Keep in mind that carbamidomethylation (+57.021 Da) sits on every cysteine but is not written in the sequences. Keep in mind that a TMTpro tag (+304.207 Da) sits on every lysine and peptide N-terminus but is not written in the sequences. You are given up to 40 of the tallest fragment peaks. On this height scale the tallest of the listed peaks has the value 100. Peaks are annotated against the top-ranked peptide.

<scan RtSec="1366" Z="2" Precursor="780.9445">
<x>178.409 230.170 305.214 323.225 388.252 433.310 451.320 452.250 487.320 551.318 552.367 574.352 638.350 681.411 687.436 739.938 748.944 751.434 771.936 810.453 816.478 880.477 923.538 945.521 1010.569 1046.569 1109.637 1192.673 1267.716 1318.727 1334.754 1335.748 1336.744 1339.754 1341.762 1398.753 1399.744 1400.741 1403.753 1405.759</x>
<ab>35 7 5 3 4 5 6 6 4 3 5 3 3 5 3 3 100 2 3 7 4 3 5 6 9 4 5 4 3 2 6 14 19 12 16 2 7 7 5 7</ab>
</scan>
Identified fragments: y1 +K = 451.320 | y2 +T = 552.367 | y3 +E = 681.411 | y4 +E = 810.453 | y5 +L = 923.538 | y6 +S = 1010.569 | y7 +V = 1109.637 | b1 +M(+15.99) = 452.250 | b2 +V = 551.318 | b3 +S = 638.350 | b4 +L = 751.434 | b5 +E = 880.477 | y1-H2O = 433.310 | b2-CH4SO = 487.320 | b3-CH4SO = 574.352 | b4-CH4SO = 687.436 | b5-CH4SO = 816.478 | b6-CH4SO = 945.521 | b7-CH4SO = 1046.569 | parent-CH4SO 2+ = 748.944 | parent-H2O 2+ = 771.936 | whole tag = 305.214
Proposed peptide: M(+15.99)VSLEETK, 0.99
Modified residues: oxidation on M1
Elemental formula: C55[13C]14H119N11[15N]4O22S
Precursor mass error: +1.2 ppm
Cleavages seen: 7 of 7
From protein: Proteasome activator complex subunit 4 (PSME4, Q14997)
Location: 843-850
Organism: Homo sapiens
Stretches of unproven order: none

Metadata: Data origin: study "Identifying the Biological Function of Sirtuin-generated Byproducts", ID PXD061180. The sample under study is from Homo sapiens. Sample details: strain: HCT116; material: cell lysate; extract: soluble fraction after 48-58 °C heat gradient; multiplexed treatments: water control, O-acetyl-ADP-ribose, ADP-ribose, nicotinamide, NAD, AMP (1 mM each). The protein sample was treated with trypsin for digestion. Recorded with HCD fragmentation (instrument: Orbitrap Fusion Lumos).